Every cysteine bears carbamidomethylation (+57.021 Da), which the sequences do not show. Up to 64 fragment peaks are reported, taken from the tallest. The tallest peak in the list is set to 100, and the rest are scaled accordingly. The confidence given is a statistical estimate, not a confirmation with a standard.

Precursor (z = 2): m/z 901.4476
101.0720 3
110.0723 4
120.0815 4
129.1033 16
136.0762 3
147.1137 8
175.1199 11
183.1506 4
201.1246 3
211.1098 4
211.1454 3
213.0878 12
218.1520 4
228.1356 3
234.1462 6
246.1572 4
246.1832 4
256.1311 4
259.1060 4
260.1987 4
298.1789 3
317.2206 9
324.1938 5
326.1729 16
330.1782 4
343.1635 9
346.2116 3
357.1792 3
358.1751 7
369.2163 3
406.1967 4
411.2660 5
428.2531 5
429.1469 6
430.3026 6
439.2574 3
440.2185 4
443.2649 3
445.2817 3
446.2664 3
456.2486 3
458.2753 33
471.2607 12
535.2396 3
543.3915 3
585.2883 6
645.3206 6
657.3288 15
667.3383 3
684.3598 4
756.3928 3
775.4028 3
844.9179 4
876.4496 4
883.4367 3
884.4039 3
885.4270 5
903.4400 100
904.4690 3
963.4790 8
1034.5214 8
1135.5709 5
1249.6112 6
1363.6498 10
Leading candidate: LPDINNTASTTTDPVSR (prob. 90%)
Chemical formula: C74H124N22O30; Theoretical neutral mass: 1800.8854 Da; Precursor mass error: -2.6 ppm; Share of listed intensity explained: 34%; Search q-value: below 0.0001; From protein: Age3p (AGE3, A0A1D8PCP6); Location: 134-150; Protein's organism: Candida albicans; Stretches of unproven order: T11-D13, P14-S16
Peak assignments:
- 458.2753: y4
- 326.1729: b3
- 657.3288: y6-NH3
- 175.1199: y1
- 1363.6498: y13
- 343.1635: int. DIN
- 1034.5214: y10
- 963.4790: y9
- 1249.6112: y12
- 1135.5709: y11
- 411.2660: a4
- 183.1506: a2
- 844.9179: y16^2
- 876.4496: y8
- 440.2185: int. PDIN
- 667.3383: b6
- 775.4028: y7
- 211.1454: b2
- 298.1789: a3
- 439.2574: b4

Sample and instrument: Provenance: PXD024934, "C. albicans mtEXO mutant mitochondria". This one is from Candida albicans. The sample: material: isolated mitochondria; extract: FASP trypsin digest. enzyme=trypsin. The instrument in this experiment was LTQ Orbitrap Elite; ions were fragmented by HCD.